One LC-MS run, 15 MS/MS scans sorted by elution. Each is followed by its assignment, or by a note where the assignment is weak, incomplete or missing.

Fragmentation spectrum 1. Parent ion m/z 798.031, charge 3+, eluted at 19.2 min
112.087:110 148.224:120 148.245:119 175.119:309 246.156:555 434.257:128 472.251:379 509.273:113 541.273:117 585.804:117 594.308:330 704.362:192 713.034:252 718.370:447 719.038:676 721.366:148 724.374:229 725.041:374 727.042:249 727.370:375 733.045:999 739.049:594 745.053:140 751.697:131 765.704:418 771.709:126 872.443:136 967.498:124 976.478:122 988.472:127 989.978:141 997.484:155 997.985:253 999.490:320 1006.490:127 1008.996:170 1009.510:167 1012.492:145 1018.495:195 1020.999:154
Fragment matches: 175.119 y1+, 246.156 y2+, 472.251 y4+, 434.257 b1+, 509.273 b8++, 541.273 y5-H3PO4+, 1009.510 y10-H3PO4+, 594.308 b10-H3PO4++, 112.087 imm R-NH3
Putative peptide: [TMTpro]-EGQGGAGRTS[Phospho]PGGRTS[Phospho]PEAR
ID confidence: 0.75
Other candidates: [TMTpro]-EGQGGAGRT[Phospho]SPGGRTS[Phospho]PEAR [0.05]; [TMTpro]-EGQGGAGRTS[Phospho]PGGRT[Phospho]SPEAR [0.05]
These differ only in where the modification sits.
Source protein: Protein bicaudal D homolog 2 (BICD2, Q8TD16)

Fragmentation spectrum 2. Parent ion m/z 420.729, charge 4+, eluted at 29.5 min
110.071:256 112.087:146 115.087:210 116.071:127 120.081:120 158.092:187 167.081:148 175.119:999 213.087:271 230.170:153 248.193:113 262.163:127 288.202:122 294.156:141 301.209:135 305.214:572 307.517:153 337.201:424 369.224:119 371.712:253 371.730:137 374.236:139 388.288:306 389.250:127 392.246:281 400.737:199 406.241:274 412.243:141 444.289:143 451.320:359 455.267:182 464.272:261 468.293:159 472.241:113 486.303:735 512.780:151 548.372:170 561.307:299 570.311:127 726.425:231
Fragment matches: 175.119 y1+, 288.202 y2+, 389.250 y3+, 486.303 y4+, 337.201 b3++, 158.092 y1-NH3+, 468.293 y4-H2O+, 726.425 y6-NH3+, 412.243 y7-NH3++, 455.267 y8-H3PO4++, 512.780 y9-H3PO4++, 561.307 y10-H3PO4++, 371.712 b4-H3PO4++, 213.087 PD internal, 112.087 imm R-NH3, 305.214 intact tag
Putative peptide: [TMTpro]-RPDS[Phospho]PTRPTLR
ID confidence: 0.95
Explained intensity: 54% | Source protein: [F-actin]-monooxygenase MICAL3 (MICAL3, Q7RTP6)

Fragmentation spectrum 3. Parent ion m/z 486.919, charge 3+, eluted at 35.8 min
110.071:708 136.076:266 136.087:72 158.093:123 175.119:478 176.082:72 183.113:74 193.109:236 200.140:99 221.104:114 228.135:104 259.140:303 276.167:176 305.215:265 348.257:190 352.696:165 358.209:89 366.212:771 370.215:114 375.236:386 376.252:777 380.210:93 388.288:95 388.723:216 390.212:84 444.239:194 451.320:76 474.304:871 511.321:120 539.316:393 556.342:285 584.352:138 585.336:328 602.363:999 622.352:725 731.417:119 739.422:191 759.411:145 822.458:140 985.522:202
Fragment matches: 175.119 y1+, 276.167 y2+, 375.236 y3+, 474.304 y4+, 602.363 y5+, 739.422 y6+, 370.215 y6++, 376.252 b1+, 539.316 b2+, 158.093 y1-NH3+, 259.140 y2-NH3+, 358.209 y3-NH3+, 584.352 y5-H2O+, 585.336 y5-NH3+, 822.458 y7-H3PO4+, 985.522 y8-H3PO4+, 622.352 b3-H3PO4+, 759.411 b4-H3PO4+, 380.210 b4-H3PO4++, 444.239 b5-H3PO4++, 348.257 a1+, 511.321 a2+, 200.140 QV-CO internal, 228.135 QV internal, 110.071 imm H, 136.076 imm Y, 305.215 intact tag
Putative peptide: [TMTpro]-AYT[Phospho]HQVVTR
ID confidence: 0.99
Explained intensity: 78% | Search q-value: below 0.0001 | Source protein: Cyclin-dependent kinase 7 (CDK7, P50613)

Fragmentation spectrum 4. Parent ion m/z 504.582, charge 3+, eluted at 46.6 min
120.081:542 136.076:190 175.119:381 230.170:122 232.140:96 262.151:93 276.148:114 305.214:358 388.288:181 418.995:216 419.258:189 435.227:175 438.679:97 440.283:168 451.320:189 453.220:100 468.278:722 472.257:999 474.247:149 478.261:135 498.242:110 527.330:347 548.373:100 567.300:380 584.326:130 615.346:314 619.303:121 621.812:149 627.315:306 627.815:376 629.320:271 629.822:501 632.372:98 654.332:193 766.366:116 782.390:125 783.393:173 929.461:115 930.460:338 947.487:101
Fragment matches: 175.119 y1+, 262.151 y2+, 468.278 b1+, 615.346 b2+, 584.326 y5-H3PO4+, 440.283 a1+, 120.081 imm F, 136.076 imm Y, 305.214 intact tag
Putative peptide: [TMTpro]-YFQSPS[Phospho]RSR
ID confidence: 0.45
Other candidates: [TMTpro]-YFQS[Phospho]PSRSR [0.45]
These differ only in where the modification sits.
Source protein: Serine/arginine-rich splicing factor 7 (SRSF7, Q16629)

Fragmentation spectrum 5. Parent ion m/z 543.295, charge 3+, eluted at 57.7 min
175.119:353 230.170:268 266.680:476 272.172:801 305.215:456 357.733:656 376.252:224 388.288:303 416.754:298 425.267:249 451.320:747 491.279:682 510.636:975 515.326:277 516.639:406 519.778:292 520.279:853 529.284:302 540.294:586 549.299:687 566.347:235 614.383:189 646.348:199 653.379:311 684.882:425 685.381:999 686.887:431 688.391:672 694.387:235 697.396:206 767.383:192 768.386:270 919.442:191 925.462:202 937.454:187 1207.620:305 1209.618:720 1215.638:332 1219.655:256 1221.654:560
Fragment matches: 451.320 y1+, 566.347 y2+, 653.379 y3+, 376.252 b1+, 266.680 b2++, 515.326 b2-NH3+, 357.733 b4-H3PO4++, 540.294 b7-H3PO4++, 510.636 parent-H3PO4+++, 305.215 intact tag
Putative peptide: [TMTpro]-ARLS[Phospho]YSDK[TMTpro]
ID confidence: 0.98
Explained intensity: 29% | Source protein: Protein kinase C delta type (PRKCD, Q05655)

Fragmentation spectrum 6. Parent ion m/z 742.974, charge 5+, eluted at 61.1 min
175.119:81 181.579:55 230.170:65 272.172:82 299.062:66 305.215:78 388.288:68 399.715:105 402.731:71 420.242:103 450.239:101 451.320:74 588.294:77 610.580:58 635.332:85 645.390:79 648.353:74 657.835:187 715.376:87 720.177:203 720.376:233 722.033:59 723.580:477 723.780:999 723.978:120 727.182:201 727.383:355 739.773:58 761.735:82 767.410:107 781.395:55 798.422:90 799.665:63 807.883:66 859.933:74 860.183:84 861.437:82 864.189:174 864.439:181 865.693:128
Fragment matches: 175.119 y1+, 272.172 y2+, 798.422 y7+, 399.715 y7++, 450.239 y8++, 588.294 y10++, 420.242 b1+, 648.353 b3+, 402.731 b4++, 781.395 y7-NH3+, 657.835 b9-H3PO4++, 305.215 intact tag
Putative peptide: [TMTpro]-DLDRPESQS[Phospho]PK[TMTpro]RPPEDFETPSGERPR
ID confidence: 0.70
Other candidates: [TMTpro]-DLDRPES[Phospho]QSPK[TMTpro]RPPEDFETPSGERPR [0.20]
These differ only in where the modification sits.
Source protein: General transcription factor 3C polypeptide 2 (GTF3C2, Q8WUA4)

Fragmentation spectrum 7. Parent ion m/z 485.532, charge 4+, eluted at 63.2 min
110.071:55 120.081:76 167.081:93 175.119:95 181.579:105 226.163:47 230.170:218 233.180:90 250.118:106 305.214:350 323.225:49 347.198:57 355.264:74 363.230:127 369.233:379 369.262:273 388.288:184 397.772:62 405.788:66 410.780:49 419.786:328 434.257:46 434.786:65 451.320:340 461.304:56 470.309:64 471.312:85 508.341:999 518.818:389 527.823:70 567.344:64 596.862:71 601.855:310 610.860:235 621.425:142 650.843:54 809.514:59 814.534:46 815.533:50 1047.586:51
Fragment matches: 451.320 y1+, 226.163 y1++, 508.341 y2+, 621.425 y3+, 369.262 b1++, 419.786 b2++, 410.780 b2-H2O++, 518.818 b4-H3PO4++, 567.344 b5-H3PO4++, 610.860 b6-H3PO4++, 650.843 b6-H2O++, 305.214 intact tag
Putative peptide: [TMTpro]-K[TMTpro]TES[Phospho]PSLGK[TMTpro]
ID confidence: 0.90
Other candidates: [TMTpro]-K[TMTpro]T[Phospho]ESPSLGK[TMTpro] [0.10]
These differ only in where the modification sits.
Explained intensity: 54% | Source protein: G protein-regulated inducer of neurite outgrowth 1 (GPRIN1, Q7Z2K8)

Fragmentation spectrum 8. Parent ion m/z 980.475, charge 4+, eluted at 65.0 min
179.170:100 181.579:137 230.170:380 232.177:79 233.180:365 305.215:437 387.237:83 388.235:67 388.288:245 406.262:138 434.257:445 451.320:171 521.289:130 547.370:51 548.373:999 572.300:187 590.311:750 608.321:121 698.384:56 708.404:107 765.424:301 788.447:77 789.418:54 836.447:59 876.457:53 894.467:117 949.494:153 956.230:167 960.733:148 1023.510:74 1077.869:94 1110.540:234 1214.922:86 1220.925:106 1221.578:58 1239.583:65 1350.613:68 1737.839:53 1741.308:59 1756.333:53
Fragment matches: 451.320 y1+, 548.373 y2+, 708.404 y3+, 765.424 y4+, 894.467 y5+, 1023.510 y6+, 1110.540 y7+, 1239.583 y8+, 836.447 y9++, 949.494 y11++, 1077.869 y20+++, 434.257 b1+, 521.289 b2+, 876.457 y5-H2O+, 1221.578 y8-H2O+, 590.311 b3-H3PO4+, 789.418 b9-H3PO4++, 406.262 a1+, 788.447 PEK[TMTpro]E internal, 305.215 intact tag
Putative peptide: [TMTpro]-ESS[Phospho]PEK[TMTpro]EAEEGC[Carbamidomethyl]PEK[TMTpro]ESEEGC[Carbamidomethyl]PK[TMTpro]
ID confidence: 0.98
Explained intensity: 63% | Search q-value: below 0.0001 | Source protein: 17S U2 SnRNP complex component HTATSF1 (HTATSF1, O43719)

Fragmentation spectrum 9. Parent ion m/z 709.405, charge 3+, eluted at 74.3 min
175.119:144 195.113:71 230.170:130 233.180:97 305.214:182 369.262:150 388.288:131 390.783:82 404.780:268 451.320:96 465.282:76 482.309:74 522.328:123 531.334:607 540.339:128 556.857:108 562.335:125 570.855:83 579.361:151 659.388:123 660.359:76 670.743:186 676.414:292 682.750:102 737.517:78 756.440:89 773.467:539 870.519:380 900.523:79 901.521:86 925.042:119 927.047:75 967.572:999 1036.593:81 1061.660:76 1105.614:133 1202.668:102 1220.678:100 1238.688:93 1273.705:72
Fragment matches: 175.119 y1+, 482.309 y4+, 579.361 y5+, 676.414 y6+, 773.467 y7+, 870.519 y8+, 967.572 y9+, 737.517 b1+, 369.262 b1++, 404.780 b2++, 465.282 y4-NH3+, 562.335 y5-NH3+, 659.388 y6-NH3+, 756.440 y7-NH3+, 1036.593 y10-H3PO4+, 1220.678 y12-H3PO4+, 1061.660 b5-H3PO4+, 531.334 b5-H3PO4++, 1238.688 b6-H2O+, 195.113 PP internal, 305.214 intact tag
Putative peptide: [TMTpro]-K[TMTpro]APSS[Phospho]PPPPPPPLR
ID confidence: 0.95
Explained intensity: 70% | Source protein: Protein Shroom2 (SHROOM2, Q13796)

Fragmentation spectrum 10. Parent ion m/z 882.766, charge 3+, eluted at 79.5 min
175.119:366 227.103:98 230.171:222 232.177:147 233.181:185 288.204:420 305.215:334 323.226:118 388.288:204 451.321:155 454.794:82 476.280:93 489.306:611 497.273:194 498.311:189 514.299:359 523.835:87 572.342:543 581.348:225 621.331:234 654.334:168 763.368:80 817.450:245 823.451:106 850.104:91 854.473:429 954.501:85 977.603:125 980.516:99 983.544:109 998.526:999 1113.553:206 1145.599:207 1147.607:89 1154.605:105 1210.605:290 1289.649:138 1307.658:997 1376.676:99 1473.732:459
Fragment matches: 175.119 y1+, 288.204 y2+, 514.299 y4+, 854.473 y8+, 998.526 y10+, 1113.553 y11+, 1210.605 y12+, 1307.658 y13+, 654.334 y13++, 476.280 b2+, 454.794 b3++, 497.273 y4-NH3+, 980.516 y10-H2O+, 1289.649 y13-H2O+, 1376.676 y14-H3PO4+, 1473.732 y15-H3PO4+, 977.603 b4-H3PO4+, 489.306 b4-H3PO4++, 621.331 b6-H3PO4++, 850.104 parent-H3PO4+++, 227.103 PE internal, 305.215 intact tag
Putative peptide: [TMTpro]-GNK[TMTpro]S[Phospho]PS[Phospho]PPDGSPAATPEIR
ID confidence: 0.99
Explained intensity: 69% | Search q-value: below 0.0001 | Source protein: Myc box-dependent-interacting protein 1 (BIN1, O00499)

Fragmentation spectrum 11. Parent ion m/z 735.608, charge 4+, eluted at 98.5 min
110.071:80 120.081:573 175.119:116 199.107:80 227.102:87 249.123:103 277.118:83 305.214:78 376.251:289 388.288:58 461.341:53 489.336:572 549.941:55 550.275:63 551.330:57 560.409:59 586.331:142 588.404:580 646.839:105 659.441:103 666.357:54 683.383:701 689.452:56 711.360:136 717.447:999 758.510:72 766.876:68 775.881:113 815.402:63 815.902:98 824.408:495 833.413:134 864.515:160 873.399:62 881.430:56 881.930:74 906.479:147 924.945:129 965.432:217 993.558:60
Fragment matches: 175.119 y1+, 586.331 y5+, 683.383 y6+, 873.399 y15++, 376.251 b1+, 489.336 b2+, 588.404 b3+, 717.447 b4+, 864.515 b5+, 993.558 b6+, 666.357 y6-NH3+, 906.479 y9-H3PO4+, 646.839 y12-H3PO4++, 711.360 y13-H3PO4++, 775.881 y14-H3PO4++, 824.408 y15-H3PO4++, 881.430 y16-H3PO4++, 924.945 y17-H3PO4++, 461.341 a2+, 560.409 a3+, 689.452 a4+, 199.107 PE-CO internal, 227.102 PE internal, 249.123 EF-CO internal, 277.118 EF internal, 120.081 imm F, 305.214 intact tag, 881.930 y16-H3PO4++ 13C
Putative peptide: [TMTpro]-ALVEFESNPEETREPGS[Phospho]PPSVQR
ID confidence: 0.98
Explained intensity: 85% | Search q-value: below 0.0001 | Source protein: Coiled-coil domain-containing protein 86 (CCDC86, Q9H6F5)

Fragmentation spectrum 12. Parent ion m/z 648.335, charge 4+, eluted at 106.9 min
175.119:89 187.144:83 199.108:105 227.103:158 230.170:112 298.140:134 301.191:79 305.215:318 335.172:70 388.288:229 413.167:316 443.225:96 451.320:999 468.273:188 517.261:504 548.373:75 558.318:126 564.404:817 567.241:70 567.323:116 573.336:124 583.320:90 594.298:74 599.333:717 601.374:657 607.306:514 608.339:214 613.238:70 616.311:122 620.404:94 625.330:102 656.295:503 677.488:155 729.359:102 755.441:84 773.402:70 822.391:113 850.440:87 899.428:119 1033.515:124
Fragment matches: 451.320 y1+, 564.404 y2+, 677.488 y3+, 601.374 b3-H3PO4+, 301.191 b3-H3PO4++, 1033.515 b7-H3PO4+, 517.261 b7-H3PO4++, 616.311 b9-H3PO4++, 656.295 b9-H2O++, 729.359 b11-H3PO4++, 822.391 b13-H3PO4++, 199.108 PT internal, 227.103 PE internal, 298.140 PEA internal, 413.167 PEAD internal, 305.215 intact tag
Putative peptide: [TMTpro]-RAS[Phospho]PPGT[Phospho]PTPEADATLLK[TMTpro]
ID confidence: 0.90
Explained intensity: 59% | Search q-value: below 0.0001 | Source protein: GTP-binding protein REM 2 (REM2, Q8IYK8)

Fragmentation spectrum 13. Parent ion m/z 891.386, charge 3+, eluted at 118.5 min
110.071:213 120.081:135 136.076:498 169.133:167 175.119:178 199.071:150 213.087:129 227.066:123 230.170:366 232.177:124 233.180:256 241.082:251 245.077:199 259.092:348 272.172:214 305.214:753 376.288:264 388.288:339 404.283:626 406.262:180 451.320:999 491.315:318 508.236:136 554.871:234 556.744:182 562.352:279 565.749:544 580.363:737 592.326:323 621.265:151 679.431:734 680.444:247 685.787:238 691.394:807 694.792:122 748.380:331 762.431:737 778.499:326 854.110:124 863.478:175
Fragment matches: 451.320 y1+, 580.363 y2+, 679.431 y3+, 778.499 y4+, 406.262 b1+, 592.326 b3+, 562.352 y2-H2O+, 748.380 b5-H3PO4+, 136.076 imm Y, 305.214 intact tag
Putative peptide: [TMTpro]-TADS[Phospho]SSS[Phospho]EDEEEYVVEK[TMTpro]
ID confidence: 0.25
Other candidates: [TMTpro]-TADS[Phospho]SS[Phospho]SEDEEEYVVEK[TMTpro] [0.20]; [TMTpro]-TADSS[Phospho]SS[Phospho]EDEEEYVVEK[TMTpro] [0.10]; [TMTpro]-TADSS[Phospho]S[Phospho]SEDEEEYVVEK[TMTpro] [0.10]
These differ only in where the modification sits.

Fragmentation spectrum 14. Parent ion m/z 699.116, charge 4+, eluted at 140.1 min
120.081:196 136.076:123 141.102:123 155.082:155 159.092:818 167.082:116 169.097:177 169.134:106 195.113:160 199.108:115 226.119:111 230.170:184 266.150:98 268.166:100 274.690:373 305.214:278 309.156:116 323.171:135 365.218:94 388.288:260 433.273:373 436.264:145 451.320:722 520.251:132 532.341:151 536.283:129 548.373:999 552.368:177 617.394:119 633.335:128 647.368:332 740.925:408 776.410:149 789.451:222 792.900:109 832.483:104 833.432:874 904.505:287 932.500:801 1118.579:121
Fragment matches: 451.320 y1+, 548.373 y2+, 274.690 y2++, 433.273 b1+, 532.341 b2+, 647.368 b3+, 776.410 b4+, 833.432 b5+, 932.500 b6+, 1118.579 b7+, 617.394 y3-H3PO4+, 832.483 y5-H3PO4+, 740.925 y11-H3PO4++, 789.451 y12-H3PO4++, 904.505 a6+, 195.113 PP internal, 309.156 PPN internal, 520.251 PPPNN internal, 536.283 PPNNL internal, 633.335 PPPNNL internal, 159.092 imm W, 305.214 intact tag
Putative peptide: [TMTpro]-QVDEGVWPPPNNLLSQS[Phospho]PK[TMTpro]
ID confidence: 0.90
Other candidates: [TMTpro]-QVDEGVWPPPNNLLS[Phospho]QSPK[TMTpro] [0.05]
These differ only in where the modification sits.
Explained intensity: 76% | Source protein: SRC kinase signaling inhibitor 1 (SRCIN1, Q9C0H9)

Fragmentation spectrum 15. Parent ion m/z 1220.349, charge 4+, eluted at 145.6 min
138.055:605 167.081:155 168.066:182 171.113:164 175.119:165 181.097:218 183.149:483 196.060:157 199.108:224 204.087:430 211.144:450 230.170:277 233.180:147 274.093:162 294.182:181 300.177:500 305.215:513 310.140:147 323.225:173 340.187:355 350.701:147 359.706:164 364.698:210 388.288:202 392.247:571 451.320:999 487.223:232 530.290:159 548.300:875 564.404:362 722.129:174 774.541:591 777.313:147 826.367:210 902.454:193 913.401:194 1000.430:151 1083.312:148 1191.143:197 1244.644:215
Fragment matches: 451.320 y1+, 564.404 y2+, 774.541 y4+, 392.247 b1+, 548.300 b3-H3PO4+, 826.367 b5-H3PO4+, 913.401 b6-H3PO4+, 1000.430 b7-H3PO4+, 340.187 PIE internal, 487.223 PIEM[Oxidation] internal, 305.215 intact tag
Putative peptide: [TMTpro]-SSS[Phospho]PT[Phospho]SSLTQPIEM[Oxidation]PTLSSSPTEERPTVGPGQQDNPLLK[TMTpro]
ID confidence: 0.20
Other candidates: [TMTpro]-SSS[Phospho]PTS[Phospho]SLTQPIEM[Oxidation]PTLSSSPTEERPTVGPGQQDNPLLK[TMTpro] [0.10]; [TMTpro]-SSS[Phospho]PTSSLTQPIEM[Oxidation]PTLSSS[Phospho]PTEERPTVGPGQQDNPLLK[TMTpro] [0.05]
These differ only in where the modification sits.

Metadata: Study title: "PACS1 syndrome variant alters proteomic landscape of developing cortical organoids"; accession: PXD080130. The sample analysed here came from Homo sapiens. Sample conditions: material: cortical organoids. Protease for the digest: trypsin. Data were collected with HCD fragmentation on Orbitrap Fusion Lumos.